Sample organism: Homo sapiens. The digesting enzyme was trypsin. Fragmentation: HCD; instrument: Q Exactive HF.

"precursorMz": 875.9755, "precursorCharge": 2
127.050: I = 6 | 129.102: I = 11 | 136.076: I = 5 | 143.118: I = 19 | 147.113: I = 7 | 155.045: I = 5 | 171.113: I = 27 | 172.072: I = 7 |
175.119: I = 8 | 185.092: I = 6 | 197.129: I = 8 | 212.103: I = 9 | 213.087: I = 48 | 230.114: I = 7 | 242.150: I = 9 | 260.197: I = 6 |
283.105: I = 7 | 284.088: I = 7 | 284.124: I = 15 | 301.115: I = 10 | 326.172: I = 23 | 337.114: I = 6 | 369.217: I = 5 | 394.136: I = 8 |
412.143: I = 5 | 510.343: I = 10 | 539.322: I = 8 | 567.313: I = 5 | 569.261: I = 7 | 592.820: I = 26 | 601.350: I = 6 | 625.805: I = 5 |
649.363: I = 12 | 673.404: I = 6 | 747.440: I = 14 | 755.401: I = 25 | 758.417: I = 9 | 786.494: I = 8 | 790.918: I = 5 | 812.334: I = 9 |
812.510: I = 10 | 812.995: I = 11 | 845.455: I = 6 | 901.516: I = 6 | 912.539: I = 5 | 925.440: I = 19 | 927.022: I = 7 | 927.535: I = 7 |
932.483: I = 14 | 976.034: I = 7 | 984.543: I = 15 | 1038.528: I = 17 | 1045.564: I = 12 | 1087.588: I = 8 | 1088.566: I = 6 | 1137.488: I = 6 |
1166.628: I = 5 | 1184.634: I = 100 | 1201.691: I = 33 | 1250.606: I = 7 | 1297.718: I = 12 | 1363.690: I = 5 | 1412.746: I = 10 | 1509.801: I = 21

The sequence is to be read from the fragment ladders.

From precursor m/z 875.9755 and charge 2+, the neutral mass comes to 1749.936 Da.

y ions read from the C-terminal end; the starting point is water plus a proton (19.018):
y1 147.113: +128.095 = K
y2 260.197: +113.084 = L/I
y4 510.343: +250.146 = a gap (could be H + L/I, in either order)
y5 673.404: +163.061 = Y
y6 786.494: +113.090 = L/I
y7 901.516: +115.022 = D
y8 1087.588: +186.072 = E(+57.02)
y9 1184.634: +97.046 = P
y10 1297.718: +113.084 = L/I
y11 1412.746: +115.028 = D
y12 1509.801: +97.055 = P
Step from the final y ion to the whole peptide (MH+): 241.14 = a gap (could be L/I + Q, in either order)

b ladder (N-terminus first), start = proton (1.007):
b2 171.113: +170.106 = a gap (could be A + V, or G + L/I, in either order)
b3 242.150: +71.037 = A
b? 567.313: +325.163 = an open gap

Combined: [170.106 Da]APDLPE(cam)DLY[250.146 Da]LK. These steps give only the mass of each gap. Mass does not tell L from I, so L stands for either.

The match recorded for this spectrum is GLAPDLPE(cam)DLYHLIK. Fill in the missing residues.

170.106 = GL (calculated 170.106)
250.146 = HL (calculated 250.143)
The peptide's calculated mass is 1749.930 Da.

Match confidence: fairly confident, 85%
Assignments: {"y9": 1184.63, "internal-PD": 213.09, "b2": 171.11, "y9^2": 592.82, "y12^2": 755.40, "internal-PDL": 326.17, "y12": 1509.80, "a2": 143.12, "internal-PE(cam)": 284.12, "y10^2": 649.36, "y10": 1297.72, "y1-H2O": 129.10, "y11": 1412.75, "y4": 510.34, "b3": 242.15, "y6": 786.49, "y8": 1087.59, "a6": 539.32, "y1": 147.11, "y7": 901.52, "y2": 260.20, "y5": 673.40, "internal-PD-CO": 185.09, "b6": 567.31, "immonium Y": 136.08, "y13^2": 790.92, "y9-H2O": 1166.63}